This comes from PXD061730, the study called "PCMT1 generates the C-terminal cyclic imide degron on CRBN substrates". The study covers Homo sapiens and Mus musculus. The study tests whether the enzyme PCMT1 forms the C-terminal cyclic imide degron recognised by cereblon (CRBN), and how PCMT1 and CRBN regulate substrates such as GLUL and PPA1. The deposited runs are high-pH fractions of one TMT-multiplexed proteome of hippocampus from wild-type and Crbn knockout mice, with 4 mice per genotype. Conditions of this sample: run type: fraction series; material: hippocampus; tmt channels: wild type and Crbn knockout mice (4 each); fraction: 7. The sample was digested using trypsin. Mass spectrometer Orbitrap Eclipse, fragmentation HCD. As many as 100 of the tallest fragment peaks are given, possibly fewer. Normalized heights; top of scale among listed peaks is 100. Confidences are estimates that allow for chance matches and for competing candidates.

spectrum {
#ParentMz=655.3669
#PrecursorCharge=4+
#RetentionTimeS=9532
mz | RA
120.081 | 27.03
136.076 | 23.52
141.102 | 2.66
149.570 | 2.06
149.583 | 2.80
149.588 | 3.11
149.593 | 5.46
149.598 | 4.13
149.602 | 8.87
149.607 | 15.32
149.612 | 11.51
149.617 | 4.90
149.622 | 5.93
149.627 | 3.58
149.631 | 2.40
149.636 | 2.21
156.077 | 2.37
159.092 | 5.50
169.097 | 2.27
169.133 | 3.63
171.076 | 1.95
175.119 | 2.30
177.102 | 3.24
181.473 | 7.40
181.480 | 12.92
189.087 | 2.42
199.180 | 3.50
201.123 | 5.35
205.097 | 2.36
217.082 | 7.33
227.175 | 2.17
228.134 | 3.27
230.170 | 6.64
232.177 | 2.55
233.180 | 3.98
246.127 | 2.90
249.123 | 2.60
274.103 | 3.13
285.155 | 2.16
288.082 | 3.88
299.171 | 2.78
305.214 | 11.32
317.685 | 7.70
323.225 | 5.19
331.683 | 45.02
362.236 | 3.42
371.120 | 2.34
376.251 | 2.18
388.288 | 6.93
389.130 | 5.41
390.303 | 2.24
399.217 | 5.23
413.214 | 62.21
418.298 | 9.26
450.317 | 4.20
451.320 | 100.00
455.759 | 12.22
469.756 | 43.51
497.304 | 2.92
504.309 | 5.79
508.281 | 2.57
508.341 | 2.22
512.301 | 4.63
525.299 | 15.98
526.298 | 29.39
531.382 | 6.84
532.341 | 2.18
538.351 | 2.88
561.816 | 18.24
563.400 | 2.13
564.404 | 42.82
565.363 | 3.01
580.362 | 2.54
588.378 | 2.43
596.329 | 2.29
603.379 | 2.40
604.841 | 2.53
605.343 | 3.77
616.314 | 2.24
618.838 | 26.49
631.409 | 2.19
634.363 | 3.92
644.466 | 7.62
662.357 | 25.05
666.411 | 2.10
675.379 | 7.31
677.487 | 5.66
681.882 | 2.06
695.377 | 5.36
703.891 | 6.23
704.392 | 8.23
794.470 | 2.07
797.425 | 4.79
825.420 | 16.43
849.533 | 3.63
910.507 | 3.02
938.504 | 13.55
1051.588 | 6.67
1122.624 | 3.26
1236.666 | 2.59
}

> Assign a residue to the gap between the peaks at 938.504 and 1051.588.
With a residue mass of 113.084, leucine or isoleucine (L/I) matches the gap of 113.084.

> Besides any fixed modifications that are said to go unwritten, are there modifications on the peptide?
Yes, the following: a TMTpro tag on the N-terminus and a TMTpro tag on K18.

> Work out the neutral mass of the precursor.
First m/z − 1.00728, then × 4: 2617.438 Da.

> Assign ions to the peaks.
| m/z | ion |
|---|---|
| 120.081 | imm(F) |
| 136.076 | imm(Y) |
| 177.102 | internal GF-28 |
| 189.087 | internal TD-28 |
| 199.180 | internal II-28 |
| 205.097 | internal GF |
| 217.082 | internal TD |
| 227.175 | internal II |
| 228.134 | internal NL |
| 249.123 | internal FT |
| 274.103 | internal TDG |
| 285.155 | internal NLG |
| 288.082 | internal DGD |
| 299.171 | internal IAN |
| 305.214 | tag ion |
| 331.683 | b3^2 |
| 362.236 | b1 |
| 389.130 | internal TDGD |
| 413.214 | b4^2 |
| 451.320 | y1 |
| 469.756 | b5^2 |
| 497.304 | a2 |
| 525.299 | b2 |
| 526.298 | b6^2 |
| 561.816 | b7^2 |
| 564.404 | y2 |
| 618.838 | b8^2 |
| 634.363 | a3 |
| 662.357 | b3 |
| 675.379 | b9^2 |
| 677.487 | y3 |
| 695.377 | b10-17^2 |
| 703.891 | b10^2 |
| 704.392 | b10^2 isotope |
| 797.425 | a4 |
| 825.420 | b4 |
| 849.533 | y5 |
| 910.507 | a5 |
| 938.504 | b5 |
| 1051.588 | b6 |
| 1122.624 | b7 |
| 1236.666 | b8 |

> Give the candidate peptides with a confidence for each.
* (tmtpro)-GYHYIIANLGFTDGDLLK(tmtpro) (secure, 99%)

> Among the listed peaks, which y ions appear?
y1, y2, y3 and y5.

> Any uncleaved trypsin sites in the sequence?
No, none.

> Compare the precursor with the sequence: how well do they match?
The deviation from the calculated m/z of 655.3673 is -0.6 ppm.

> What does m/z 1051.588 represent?
The peak at m/z 1051.588 is the ion b6, which here means the first 6 residues (GYHYII), charge 1+.